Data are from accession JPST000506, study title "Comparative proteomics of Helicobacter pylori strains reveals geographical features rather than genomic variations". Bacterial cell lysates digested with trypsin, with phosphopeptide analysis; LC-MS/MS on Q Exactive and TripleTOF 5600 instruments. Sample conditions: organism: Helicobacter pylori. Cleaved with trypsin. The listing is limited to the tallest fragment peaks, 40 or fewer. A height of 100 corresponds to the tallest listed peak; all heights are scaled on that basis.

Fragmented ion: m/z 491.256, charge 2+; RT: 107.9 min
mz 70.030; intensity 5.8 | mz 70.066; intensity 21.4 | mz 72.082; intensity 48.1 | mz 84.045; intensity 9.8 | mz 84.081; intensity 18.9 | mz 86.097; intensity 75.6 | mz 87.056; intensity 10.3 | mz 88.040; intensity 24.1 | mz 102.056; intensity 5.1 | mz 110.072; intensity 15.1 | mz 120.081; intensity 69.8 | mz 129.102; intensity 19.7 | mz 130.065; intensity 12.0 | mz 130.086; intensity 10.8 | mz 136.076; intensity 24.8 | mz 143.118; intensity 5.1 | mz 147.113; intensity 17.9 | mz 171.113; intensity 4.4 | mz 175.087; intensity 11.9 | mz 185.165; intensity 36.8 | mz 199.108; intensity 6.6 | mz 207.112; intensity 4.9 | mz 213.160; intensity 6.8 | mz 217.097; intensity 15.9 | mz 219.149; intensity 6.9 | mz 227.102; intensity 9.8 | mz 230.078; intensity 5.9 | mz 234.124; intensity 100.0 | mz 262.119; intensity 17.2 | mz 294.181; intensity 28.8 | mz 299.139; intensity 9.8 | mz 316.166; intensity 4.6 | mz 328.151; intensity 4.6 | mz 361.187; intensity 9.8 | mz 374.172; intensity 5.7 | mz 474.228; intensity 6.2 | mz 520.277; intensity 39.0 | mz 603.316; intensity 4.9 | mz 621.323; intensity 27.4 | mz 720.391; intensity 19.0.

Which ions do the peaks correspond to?
immonium P 70.07, immonium V 72.08, immonium E-H2O 84.05, immonium K-NH3 84.08, a1 87.06, immonium E 102.06, immonium F 120.08, y1-H2O 129.10, y1-NH3 130.09, y1 147.11, internal TP-CO 171.11, internal TP 199.11, internal PE 227.10, a2 234.12, b2 262.12, y2 294.18, internal TPE 328.15, b3 361.19, internal PEF 374.17, y4 520.28, y5-H2O 603.32, y5 621.32, y6 720.39

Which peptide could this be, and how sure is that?
NFVTPEFK
How sure: 0.99

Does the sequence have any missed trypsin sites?
No, none.